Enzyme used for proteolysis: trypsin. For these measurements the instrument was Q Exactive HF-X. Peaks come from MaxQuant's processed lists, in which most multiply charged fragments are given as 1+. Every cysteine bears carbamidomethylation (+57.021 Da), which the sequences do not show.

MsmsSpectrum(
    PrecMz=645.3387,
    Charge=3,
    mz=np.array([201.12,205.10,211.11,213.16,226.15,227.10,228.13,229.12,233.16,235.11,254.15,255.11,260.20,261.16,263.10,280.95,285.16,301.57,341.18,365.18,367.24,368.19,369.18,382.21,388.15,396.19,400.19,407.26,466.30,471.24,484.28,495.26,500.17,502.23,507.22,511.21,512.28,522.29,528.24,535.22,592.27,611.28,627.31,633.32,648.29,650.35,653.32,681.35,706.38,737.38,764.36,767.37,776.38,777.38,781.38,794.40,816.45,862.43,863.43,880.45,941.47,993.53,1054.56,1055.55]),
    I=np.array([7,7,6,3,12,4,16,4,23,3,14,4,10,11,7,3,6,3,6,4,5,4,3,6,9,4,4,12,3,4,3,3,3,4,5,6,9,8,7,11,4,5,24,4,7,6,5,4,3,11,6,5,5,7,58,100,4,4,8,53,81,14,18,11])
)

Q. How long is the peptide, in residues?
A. 18 residues long.

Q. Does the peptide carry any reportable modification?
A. No, nothing to report.

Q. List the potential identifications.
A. VQGNIDPGVLFGSQDFIK (confidence 99%)

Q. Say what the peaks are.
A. 794.40 is y7, 941.47 is y8, 781.38 is b8, 880.45 is b9, 627.31 is b6, 233.16 is internal LF-CO, 1054.56 is y9, 228.13 is b2, 254.15 is internal PGV, 993.53 is b10, 407.26 is y3, 737.38 is y6, 261.16 is internal LF, 260.20 is y2, 388.15 is internal GSQD, 512.28 is b5, 863.43 is b9-NH3, 522.29 is y4, 205.10 is internal FG, 777.38 is y7-NH3, 201.12 is internal ID-CO, 263.10 is internal DF, 211.11 is b2-NH3, 650.35 is y5, 285.16 is b3, 764.36 is b8-NH3, 776.38 is y7-H2O, 471.24 is y8^2, 633.32 is y5-NH3, 229.12 is internal ID, 862.43 is b9-H2O, 495.26 is b5-NH3, 484.28 is a5, 235.11 is internal DF-CO

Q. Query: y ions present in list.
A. y2, y3, y4, y5, y6, y7, y8 and y9.

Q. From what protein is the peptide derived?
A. Uroporphyrinogen decarboxylase (hemE, B1XIF6, Picosynechococcus sp.), residues 287 to 304.

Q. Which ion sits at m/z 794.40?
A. m/z 794.40 represents y7, namely the last 7 residues (GSQDFIK), charge 1+.